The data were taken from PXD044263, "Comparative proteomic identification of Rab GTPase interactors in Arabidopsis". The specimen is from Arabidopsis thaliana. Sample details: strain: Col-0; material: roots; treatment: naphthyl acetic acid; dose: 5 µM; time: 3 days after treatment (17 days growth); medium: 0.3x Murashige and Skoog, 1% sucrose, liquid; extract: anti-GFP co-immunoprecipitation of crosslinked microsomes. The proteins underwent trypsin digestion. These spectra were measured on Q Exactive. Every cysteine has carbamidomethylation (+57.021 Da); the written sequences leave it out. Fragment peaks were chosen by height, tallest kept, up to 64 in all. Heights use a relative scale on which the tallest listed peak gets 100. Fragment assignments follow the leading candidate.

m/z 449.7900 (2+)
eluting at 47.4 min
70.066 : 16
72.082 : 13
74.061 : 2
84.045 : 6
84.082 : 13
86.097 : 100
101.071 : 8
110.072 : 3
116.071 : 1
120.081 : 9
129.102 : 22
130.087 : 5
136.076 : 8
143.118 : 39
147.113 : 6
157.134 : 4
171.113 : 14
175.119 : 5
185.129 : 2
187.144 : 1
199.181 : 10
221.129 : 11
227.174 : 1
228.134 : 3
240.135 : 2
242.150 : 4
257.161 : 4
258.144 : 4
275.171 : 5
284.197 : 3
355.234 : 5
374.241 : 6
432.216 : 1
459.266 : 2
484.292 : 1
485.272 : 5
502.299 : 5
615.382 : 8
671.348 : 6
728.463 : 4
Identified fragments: 147.113 -> y1 | 275.171 -> y2 | 374.241 -> y3 | 502.299 -> y4 | 615.382 -> y5 | 728.463 -> y6 | 171.113 -> b2 | 284.197 -> b3 | 129.102 -> y1-H2O | 130.087 -> y1-NH3 | 257.161 -> y2-H2O | 258.144 -> y2-NH3 | 484.292 -> y4-H2O | 485.272 -> y4-NH3 | 143.118 -> a2 | 199.181 -> internal LL-CO | 227.174 -> internal LL | 228.134 -> internal QV | 242.150 -> internal IQ | 355.234 -> internal LIQ | 72.082 -> immonium V | 84.045 -> immonium Q-NH3 | 84.082 -> immonium K-NH3 | 86.097 -> immonium L/I | 101.071 -> immonium Q
Plausible peptides:
1. GLLIQVQK (confident, 99%)
Mods: none
Elemental formula: C41H75N11O11
Monoisotopic mass: 897.5648 Da
Precursor mass error: +0.8 ppm
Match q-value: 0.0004